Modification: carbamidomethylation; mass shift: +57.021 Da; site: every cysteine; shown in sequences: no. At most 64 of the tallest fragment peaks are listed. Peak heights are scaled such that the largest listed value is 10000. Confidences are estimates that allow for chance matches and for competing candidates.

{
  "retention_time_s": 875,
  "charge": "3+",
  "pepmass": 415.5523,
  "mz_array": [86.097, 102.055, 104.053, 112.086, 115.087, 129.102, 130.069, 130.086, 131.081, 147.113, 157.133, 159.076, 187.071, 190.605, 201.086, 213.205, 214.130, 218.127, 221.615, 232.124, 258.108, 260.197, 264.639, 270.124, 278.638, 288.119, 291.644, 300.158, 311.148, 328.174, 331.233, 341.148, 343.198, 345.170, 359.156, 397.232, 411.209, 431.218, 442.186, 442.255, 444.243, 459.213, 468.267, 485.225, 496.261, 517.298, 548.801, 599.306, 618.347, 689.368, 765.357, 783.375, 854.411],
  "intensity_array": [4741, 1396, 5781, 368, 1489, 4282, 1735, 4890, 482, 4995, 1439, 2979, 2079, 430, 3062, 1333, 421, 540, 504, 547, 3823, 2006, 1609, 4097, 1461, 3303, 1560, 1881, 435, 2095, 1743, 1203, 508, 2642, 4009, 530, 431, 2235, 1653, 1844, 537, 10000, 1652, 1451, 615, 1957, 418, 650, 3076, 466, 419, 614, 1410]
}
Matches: {"MGRNPATGEAIK": 0.99}
Modifications: none; Monoisotopic mass: 1243.6343 Da; Precursor error: +0.6 ppm; Cleavages seen: 8 of 11
Fragment matches:
mz,ion
147.11,y(1)+
260.20,y(2)+
331.23,y(3)+
517.30,y(5)+
618.35,y(6)+
345.17,b(3)+
459.21,b(4)+
278.64,b(5)++
129.10,y(1)-H2O+
130.09,y(1)-NH3+
442.19,b(4)-NH3+
270.12,b(5)-NH3++
431.22,a(4)+
131.08,TG-CO internal
159.08,TG internal
187.07,GE internal
201.09,EA internal
214.13,GR internal
258.11,GEA internal
288.12,TGE internal
328.17,GRN internal
359.16,ATGE internal
86.10,imm. L/I
102.06,imm. E
104.05,imm. M
112.09,imm. R-NH3

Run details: Species sampled: Hyphomicrobium sp. MC8b. Experimental condition: strain: MC8b; material: cells; medium: mineral minimal medium; time: exponential phase; genome: PRJEB40967. Protein digestion was performed with trypsin. The data come from Q Exactive HF.